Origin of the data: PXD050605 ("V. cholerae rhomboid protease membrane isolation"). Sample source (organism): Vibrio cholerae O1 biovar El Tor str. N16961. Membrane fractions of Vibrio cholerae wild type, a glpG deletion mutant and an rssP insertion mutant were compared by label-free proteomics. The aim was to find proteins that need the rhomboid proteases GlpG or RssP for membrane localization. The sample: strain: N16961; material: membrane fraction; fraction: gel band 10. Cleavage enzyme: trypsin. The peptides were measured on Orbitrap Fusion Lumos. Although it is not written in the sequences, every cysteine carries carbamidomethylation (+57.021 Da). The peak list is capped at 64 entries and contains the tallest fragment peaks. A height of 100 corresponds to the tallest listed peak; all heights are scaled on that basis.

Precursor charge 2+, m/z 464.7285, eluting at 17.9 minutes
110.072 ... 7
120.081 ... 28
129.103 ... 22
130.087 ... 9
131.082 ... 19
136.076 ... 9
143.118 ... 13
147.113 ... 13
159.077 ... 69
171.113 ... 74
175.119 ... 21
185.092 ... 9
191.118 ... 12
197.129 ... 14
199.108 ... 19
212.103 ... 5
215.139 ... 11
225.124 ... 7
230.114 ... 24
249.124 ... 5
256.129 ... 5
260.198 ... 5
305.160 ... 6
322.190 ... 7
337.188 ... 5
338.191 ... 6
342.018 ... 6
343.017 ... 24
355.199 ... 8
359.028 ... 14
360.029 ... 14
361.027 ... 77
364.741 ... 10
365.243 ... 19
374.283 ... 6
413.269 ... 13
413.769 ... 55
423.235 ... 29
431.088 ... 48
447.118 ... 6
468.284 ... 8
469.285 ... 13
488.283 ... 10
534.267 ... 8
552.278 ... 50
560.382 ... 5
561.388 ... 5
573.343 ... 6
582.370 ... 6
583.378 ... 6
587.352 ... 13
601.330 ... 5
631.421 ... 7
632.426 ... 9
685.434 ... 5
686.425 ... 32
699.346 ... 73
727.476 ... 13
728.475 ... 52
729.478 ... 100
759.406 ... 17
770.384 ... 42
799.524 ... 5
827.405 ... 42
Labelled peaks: 175.119 = y1; 322.190 = y2; 423.235 = y3; 552.278 = y4; 699.346 = y5; 770.384 = y6; 827.405 = y7; 159.077 = b2; 230.114 = b3; 305.160 = y2-NH3; 534.267 = y4-H2O; 212.103 = b3-H2O; 131.082 = a2; 120.081 = imm. F
Leading candidate: TGAFETFR [99%]
Modified residues: none | Error: -2.8 ppm | Explained intensity: 33% | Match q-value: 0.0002 | Protein match: Transcription termination/antitermination protein NusA (nusA, Q9KU81) | Protein positions: 53-60 | Taxon: Vibrio cholerae | Stretches of unproven order: none